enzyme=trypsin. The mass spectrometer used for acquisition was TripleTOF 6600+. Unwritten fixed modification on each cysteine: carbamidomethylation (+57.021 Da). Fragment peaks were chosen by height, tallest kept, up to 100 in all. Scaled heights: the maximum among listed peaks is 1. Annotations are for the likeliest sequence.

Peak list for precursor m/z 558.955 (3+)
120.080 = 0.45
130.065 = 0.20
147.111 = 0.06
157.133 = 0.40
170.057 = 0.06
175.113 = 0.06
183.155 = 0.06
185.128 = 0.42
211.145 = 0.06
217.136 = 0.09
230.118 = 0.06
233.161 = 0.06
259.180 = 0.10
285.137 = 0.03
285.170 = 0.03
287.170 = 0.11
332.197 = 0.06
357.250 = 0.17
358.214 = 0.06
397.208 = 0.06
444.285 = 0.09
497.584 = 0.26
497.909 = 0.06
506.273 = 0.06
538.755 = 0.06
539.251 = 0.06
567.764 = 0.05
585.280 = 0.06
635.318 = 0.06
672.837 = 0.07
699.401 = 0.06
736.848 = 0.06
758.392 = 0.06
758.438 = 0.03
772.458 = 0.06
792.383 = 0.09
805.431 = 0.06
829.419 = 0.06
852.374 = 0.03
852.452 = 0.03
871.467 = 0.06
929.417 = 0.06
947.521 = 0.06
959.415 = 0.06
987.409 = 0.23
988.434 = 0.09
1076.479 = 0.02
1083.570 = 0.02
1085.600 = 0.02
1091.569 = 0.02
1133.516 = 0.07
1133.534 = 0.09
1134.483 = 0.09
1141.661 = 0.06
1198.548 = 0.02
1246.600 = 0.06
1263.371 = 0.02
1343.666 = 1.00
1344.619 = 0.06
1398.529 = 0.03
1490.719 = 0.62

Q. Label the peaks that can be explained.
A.
y1 147.111
y3 357.250
y7 792.383
y8 929.417
y9^2 538.755
y10 1133.516
y11 1246.600
y12 1343.666
y13 1490.719
y13^3 497.584
b2 185.128
b3 332.197
y13-H2O^2 736.848
b11-H2O^2 585.280
a2 157.133
int PL 211.145
int FH 285.137
int LFP 358.214
imm(F) 120.080

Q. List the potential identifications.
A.
1. ALFPLGFHCSGMPIK (almost certain, 99%)